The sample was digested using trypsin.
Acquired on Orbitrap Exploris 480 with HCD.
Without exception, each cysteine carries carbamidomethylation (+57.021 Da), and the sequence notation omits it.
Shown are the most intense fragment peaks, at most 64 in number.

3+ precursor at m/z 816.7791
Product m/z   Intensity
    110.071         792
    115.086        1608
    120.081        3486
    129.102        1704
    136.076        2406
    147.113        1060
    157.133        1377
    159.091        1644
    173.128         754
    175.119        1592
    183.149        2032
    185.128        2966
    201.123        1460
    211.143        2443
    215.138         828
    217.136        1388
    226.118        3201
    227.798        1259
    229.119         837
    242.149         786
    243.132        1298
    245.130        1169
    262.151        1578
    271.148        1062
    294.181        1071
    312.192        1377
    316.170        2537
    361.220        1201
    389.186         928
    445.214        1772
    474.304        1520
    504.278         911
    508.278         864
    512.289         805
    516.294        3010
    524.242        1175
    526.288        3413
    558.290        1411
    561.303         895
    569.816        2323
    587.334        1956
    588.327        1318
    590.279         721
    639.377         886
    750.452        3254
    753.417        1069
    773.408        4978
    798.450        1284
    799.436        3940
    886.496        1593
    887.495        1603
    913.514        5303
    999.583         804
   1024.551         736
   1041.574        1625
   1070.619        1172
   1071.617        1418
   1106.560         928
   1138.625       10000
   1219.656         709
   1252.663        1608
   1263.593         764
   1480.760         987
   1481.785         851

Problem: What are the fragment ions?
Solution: y(1)+ at 175.12; y(2)+ at 262.15; y(3)+ at 361.22; y(4)+ at 474.30; y(6)+ at 750.45; y(7)+ at 913.51; y(8)+ at 1041.57; y(9)+ at 1138.63; y(9)++ at 569.82; y(10)+ at 1252.66; b(2)+ at 185.13; b(3)+ at 316.17; b(5)+ at 558.29; y(8)-NH3+ at 1024.55; y(8)-H2O++ at 512.29; y(9)-NH3++ at 561.30; a(2)+ at 157.13; int PLT-H2O at 294.18; int PLT at 312.19; int AMLE at 445.21; int PLTVD at 526.29; immonium Y at 136.08

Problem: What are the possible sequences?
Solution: IAMLEPLTVDLNPQYYLLVSR, 0.99

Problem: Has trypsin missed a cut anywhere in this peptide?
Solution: Missed cleavages: none.

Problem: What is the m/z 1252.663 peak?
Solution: mz=1252.663; ion=y(10)+; description=the last 10 residues (NPQYYLLVSR), charge 1+